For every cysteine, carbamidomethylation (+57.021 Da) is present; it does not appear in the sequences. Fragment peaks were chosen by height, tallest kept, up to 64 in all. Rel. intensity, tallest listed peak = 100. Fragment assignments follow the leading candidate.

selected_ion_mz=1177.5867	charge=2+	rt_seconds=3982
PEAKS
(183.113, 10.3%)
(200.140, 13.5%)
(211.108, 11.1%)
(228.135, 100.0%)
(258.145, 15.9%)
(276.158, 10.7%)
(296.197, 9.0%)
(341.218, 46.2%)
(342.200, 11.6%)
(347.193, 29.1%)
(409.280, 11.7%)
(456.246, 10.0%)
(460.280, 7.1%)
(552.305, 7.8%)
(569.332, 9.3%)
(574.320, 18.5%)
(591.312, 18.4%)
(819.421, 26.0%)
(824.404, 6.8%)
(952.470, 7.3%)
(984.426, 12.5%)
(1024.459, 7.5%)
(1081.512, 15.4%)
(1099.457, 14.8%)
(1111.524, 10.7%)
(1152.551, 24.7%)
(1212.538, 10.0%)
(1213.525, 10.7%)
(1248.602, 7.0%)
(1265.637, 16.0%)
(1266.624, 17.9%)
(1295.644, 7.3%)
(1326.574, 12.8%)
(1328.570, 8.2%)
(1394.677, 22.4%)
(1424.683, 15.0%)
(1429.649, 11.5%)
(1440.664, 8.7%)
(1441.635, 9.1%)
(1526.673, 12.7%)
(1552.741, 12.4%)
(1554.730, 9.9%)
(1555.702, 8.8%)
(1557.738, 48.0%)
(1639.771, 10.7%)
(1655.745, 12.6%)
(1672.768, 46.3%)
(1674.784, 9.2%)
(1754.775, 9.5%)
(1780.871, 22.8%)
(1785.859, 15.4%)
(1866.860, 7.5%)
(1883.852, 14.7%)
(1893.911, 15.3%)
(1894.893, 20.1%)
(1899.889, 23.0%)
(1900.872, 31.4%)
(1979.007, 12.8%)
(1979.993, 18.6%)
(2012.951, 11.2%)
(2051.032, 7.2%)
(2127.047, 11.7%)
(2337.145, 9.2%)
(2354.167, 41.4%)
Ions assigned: {"y2": 276.158, "y3": 347.193, "y4": 460.280, "y5": 574.320, "y9": 1081.512, "y10": 1152.551, "y11": 1265.637, "y12": 1394.677, "y13": 1557.738, "y14": 1672.768, "y15": 1785.859, "y16": 1900.872, "y18": 2127.047, "b2": 228.135, "b3": 341.218, "b5": 569.332, "b12": 1424.683, "b13": 1552.741, "b15": 1780.871, "b16": 1894.893, "y2-H2O": 258.145, "y11-NH3": 1248.602, "y14-NH3": 1655.745, "y16-NH3": 1883.852, "b2-NH3": 211.108, "b5-NH3": 552.305, "a2": 200.140, "parent": 2354.167, "int LLD": 342.200, "int NLLD": 456.246}
Call: LNLLDLDYELAEQLDNIAEK with a sodium ion in place of a proton (+21.982 Da); the site is not settled
Confidence: highly likely
Source protein: Collagen alpha-3(VI) chain (Col6a3, E9PWQ3) | Protein positions: 2005-2024 | Species: Mus musculus | Precursor neutral mass: 2353.159 Da

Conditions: Sample: Mus musculus. The study asks whether intra-articular senolytic treatment (UBX0101, a p53/MDM2 interaction inhibitor) changes oxidative post-translational modifications (advanced glycation and lipoxidation end products) and protein abundance in knee joint cartilage of young and aged mice with surgically induced osteoarthritis. Young (10 week) and aged (19 month) male mice received anterior cruciate ligament transection and then vehicle or UBX0101 injections, and cartilage proteins were analysed by label-free proteomics. Sample conditions: strain: C57BL/6; material: knee joint cartilage; health: osteoarthritis (anterior cruciate ligament transection). Digestion was done with trypsin. Note that the instrument was Q Exactive HF.